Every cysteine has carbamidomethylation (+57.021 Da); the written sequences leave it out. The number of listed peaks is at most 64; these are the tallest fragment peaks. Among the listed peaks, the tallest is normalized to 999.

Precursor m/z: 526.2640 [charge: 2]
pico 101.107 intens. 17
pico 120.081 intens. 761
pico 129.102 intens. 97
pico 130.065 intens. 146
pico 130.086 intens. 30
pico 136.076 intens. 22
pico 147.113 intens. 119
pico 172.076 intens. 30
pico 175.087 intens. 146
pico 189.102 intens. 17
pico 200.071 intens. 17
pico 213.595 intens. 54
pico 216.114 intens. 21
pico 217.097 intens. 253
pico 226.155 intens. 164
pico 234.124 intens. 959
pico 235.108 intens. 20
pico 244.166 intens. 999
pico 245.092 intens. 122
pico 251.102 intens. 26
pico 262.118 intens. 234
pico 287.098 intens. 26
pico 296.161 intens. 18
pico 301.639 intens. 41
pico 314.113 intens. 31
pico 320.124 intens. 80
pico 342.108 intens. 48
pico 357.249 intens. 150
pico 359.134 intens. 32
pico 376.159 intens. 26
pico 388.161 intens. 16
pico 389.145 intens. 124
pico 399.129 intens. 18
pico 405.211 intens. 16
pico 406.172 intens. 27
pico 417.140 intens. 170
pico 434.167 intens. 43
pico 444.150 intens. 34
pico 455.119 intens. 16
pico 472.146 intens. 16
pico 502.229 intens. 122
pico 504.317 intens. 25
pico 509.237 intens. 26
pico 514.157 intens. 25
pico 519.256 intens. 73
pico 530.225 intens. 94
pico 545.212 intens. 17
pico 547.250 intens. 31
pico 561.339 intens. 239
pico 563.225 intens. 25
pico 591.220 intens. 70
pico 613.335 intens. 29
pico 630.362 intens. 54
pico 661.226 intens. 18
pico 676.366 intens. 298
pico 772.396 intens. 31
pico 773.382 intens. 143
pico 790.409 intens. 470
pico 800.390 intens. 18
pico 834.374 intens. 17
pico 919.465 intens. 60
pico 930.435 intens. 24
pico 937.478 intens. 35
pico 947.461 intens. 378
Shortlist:
#1 NFNN[Deamidated]GFLPK - 0.99
Theoretical neutral mass: 1050.5134 Da | Intensity explained: 67% | Cleavages seen: 8 of 8 | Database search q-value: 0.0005 | Order not fixed by the main ion series: none
Assigned peaks: 244.166 -> y2 | 234.124 -> a2 | 120.081 -> imm F | 790.409 -> y7 | 676.366 -> y6 | 561.339 -> y5 | 262.118 -> b2 | 226.155 -> y2-H2O | 357.249 -> y3 | 773.382 -> y7-NH3 | 245.092 -> b2-NH3 | 147.113 -> y1 | 129.102 -> y1-H2O | 320.124 -> int N[Deamidated]GF | 434.167 -> int FNN[Deamidated]G | 937.478 -> y8 | 359.134 -> b3-NH3 | 130.086 -> y1-NH3 | 376.159 -> b3 | 287.098 -> int NN[Deamidated]G | 504.317 -> y4 | 101.107 -> imm K

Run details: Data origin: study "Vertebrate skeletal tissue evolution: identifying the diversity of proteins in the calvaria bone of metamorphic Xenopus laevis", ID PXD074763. organism=Xenopus laevis. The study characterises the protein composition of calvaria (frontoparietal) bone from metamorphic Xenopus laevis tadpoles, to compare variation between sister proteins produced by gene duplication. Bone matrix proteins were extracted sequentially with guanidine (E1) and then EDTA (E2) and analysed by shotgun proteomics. Sample conditions: material: calvaria bone (frontoparietal); time: stage NF60 (metamorphic tadpole). Proteolytic enzyme: trypsin. Instrument used: Q Exactive HF-X. Note that fragments of known charge are reported as if singly charged.